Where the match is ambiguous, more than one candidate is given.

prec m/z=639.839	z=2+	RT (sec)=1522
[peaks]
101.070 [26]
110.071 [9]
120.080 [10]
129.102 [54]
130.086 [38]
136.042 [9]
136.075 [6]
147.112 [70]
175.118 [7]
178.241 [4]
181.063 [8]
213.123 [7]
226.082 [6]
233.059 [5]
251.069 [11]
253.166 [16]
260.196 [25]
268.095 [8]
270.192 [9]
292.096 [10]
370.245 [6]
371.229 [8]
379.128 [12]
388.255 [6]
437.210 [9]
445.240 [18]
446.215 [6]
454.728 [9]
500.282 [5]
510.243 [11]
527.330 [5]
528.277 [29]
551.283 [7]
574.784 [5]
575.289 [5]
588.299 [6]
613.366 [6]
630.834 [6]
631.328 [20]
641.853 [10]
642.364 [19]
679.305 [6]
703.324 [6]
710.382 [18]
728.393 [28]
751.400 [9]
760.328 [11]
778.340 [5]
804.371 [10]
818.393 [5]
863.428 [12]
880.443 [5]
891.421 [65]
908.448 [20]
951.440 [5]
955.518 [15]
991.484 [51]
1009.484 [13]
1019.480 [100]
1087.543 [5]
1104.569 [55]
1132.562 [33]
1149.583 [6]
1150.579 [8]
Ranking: {"LREEISM(+31.99)QIK": "90%"}
Theoretical neutral mass: 1277.6649 Da
Explained intensity: 76%
Measured neutral mass: 1277.663 Da
Assignments:
147.112 → y1
260.196 → y2
388.255 → y3
551.283 → y4
751.400 → y6
880.443 → y7
1009.484 → y8
270.192 → b2
528.277 → b4
728.393 → b6
891.421 → b7
446.215 → b7^2+
1019.480 → b8
510.243 → b8^2+
1132.562 → b9
129.102 → y1-H2O
130.086 → y1-NH3
370.245 → y3-H2O
371.229 → y3-NH3
574.784 → y9-NH3^2+
253.166 → b2-NH3
710.382 → b6-H2O
437.210 → b7-H2O^2+
500.282 → a4
863.428 → a7
991.484 → a8
1104.569 → a9
630.834 → precursor-H2O^2+
631.328 → precursor-NH3^2+
233.059 → internal SM(+31.99)-H2O
251.069 → internal SM(+31.99)
292.096 → internal M(+31.99)Q
379.128 → internal SM(+31.99)Q
101.070 → imm. Q
575.289 → y9-NH3^2+ M+1

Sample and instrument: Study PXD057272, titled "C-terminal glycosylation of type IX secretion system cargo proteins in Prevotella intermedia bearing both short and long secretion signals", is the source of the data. The sample is from Prevotella intermedia ATCC 25611 = DSM 20706. Conditions of this sample: strain: ATCC 25611; medium: brain-heart infusion and tryptic soy broth with hemin, vitamin K and cysteine; time: 24 h growth. Peptides were produced with trypsin as the protease. The spectra were recorded on Orbitrap Fusion Lumos.